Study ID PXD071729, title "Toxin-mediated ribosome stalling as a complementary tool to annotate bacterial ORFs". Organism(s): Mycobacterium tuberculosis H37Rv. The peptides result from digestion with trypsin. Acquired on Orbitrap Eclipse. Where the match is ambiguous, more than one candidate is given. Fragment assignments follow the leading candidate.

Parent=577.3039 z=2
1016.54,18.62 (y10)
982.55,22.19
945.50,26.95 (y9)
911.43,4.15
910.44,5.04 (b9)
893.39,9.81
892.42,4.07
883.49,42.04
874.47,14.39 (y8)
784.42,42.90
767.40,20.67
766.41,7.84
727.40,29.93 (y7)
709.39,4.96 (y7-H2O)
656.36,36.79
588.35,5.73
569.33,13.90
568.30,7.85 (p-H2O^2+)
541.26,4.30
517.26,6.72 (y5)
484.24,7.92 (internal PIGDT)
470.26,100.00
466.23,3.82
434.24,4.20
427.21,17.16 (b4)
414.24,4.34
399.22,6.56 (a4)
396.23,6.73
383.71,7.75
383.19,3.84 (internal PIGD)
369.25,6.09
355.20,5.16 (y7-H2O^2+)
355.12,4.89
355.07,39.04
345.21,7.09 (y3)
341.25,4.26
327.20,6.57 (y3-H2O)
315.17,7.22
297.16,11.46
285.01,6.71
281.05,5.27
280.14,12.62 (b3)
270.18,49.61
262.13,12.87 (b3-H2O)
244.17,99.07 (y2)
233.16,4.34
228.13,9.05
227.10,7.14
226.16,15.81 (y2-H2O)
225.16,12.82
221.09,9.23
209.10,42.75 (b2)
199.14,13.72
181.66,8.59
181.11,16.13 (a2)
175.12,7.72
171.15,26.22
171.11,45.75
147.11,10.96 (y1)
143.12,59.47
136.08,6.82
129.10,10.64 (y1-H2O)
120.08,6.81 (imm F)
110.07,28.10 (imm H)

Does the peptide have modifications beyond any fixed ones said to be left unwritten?
Negative.

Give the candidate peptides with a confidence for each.
- HAAFPIGDTPK | near certain, 99%
Another precursor seems to contribute: AVVVQSVPEPK, 2+, precursor 576.84. Ions: b2 171.11, b3 270.18, b4 369.25, y4 470.26, y5 569.33, y6 656.36, y7 784.42, y8 883.49, y9 982.55